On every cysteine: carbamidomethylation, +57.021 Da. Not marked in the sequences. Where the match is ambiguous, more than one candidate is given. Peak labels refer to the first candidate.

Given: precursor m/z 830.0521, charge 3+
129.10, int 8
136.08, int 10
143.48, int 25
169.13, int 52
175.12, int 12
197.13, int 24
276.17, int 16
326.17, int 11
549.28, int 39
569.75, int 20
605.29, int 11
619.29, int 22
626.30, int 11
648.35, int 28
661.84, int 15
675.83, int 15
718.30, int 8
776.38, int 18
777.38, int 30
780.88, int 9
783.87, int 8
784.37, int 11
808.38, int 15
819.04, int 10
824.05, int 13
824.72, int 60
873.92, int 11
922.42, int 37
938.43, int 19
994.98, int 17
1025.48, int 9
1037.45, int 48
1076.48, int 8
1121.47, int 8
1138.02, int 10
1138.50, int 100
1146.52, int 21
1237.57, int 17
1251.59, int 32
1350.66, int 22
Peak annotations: 136.08 Y immonium, 169.13 a2, 175.12 y1, 197.13 b2, 276.17 y2, 326.17 b3, 549.28 y4, 569.75 b9++, 619.29 b10++, 626.30 y10++, 648.35 y5, 675.83 b11++, 718.30 b6, 783.87 b13++, 784.37 b13++ M+1, 808.38 y6, 824.05 parent-H2O+++, 922.42 y7, 1037.45 y8, 1121.47 b9-NH3, 1138.50 b9, 1146.52 y18++, 1237.57 b10, 1251.59 y10, 1350.66 b11
Rank 1: PVENYDKYEVLTDNCVCITR
Estimated probability: 99%
Error: -2.6 ppm; Explained intensity: 70%; Bonds covered: 13 of 19; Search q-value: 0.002; Precursor neutral mass: 2487.134 Da; Peptide ends: one end was not made by the enzyme; Residues whose order the peaks leave open: P1-V2, N4-D6, K7-E9, C17-I18

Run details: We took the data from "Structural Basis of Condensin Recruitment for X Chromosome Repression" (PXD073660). This one is from Caenorhabditis elegans. Sample details: treatment: BS3 cross-linking; dose: 0.5 mM BS3; extract: in-gel trypsin digest of cross-linked bands. Protease: trypsin. Acquisition instrument: Orbitrap Ascend.